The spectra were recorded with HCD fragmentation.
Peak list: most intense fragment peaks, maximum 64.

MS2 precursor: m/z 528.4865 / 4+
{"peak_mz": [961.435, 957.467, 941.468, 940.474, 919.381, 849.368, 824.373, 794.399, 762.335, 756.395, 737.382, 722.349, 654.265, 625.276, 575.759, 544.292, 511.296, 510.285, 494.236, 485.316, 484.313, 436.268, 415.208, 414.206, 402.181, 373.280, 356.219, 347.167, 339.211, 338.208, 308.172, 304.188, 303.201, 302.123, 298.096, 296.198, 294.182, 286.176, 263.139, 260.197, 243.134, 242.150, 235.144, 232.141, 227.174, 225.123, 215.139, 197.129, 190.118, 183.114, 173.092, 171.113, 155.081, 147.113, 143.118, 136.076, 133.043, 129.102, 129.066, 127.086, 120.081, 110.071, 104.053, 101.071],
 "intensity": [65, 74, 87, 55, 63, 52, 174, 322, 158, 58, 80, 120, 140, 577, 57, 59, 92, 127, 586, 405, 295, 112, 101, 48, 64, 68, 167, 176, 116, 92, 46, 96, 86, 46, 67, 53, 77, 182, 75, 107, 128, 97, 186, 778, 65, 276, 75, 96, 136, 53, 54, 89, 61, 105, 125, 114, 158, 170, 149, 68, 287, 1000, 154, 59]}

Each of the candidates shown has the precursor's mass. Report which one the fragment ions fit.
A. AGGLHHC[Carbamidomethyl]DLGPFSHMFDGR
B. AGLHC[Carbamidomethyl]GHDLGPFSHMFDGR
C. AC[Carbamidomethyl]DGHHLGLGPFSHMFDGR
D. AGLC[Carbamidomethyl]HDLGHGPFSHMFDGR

Candidate D. b and y ions matched to peaks: 9 for A, 10 for B, 8 for C and 13 for D.

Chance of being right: 99%
Peak identities:
- 232.141: y2
- 347.167: y3
- 494.236: y4
- 625.276: y5
- 762.335: y6
- 849.368: y7
- 575.759: y10 2+
- 129.066: b2
- 242.150: b3
- 402.181: b4
- 654.265: b6
- 824.373: b8
- 961.435: b9
- 101.071: a2
- 127.086: int GP-CO
- 143.118: int GL-CO
- 155.081: int GP
- 171.113: int GL
- 298.096: int C[Carbamidomethyl]H
- 308.172: int LGH
- 104.053: imm. M
- 110.071: imm. H
- 120.081: imm. F
- 133.043: imm. C(cam)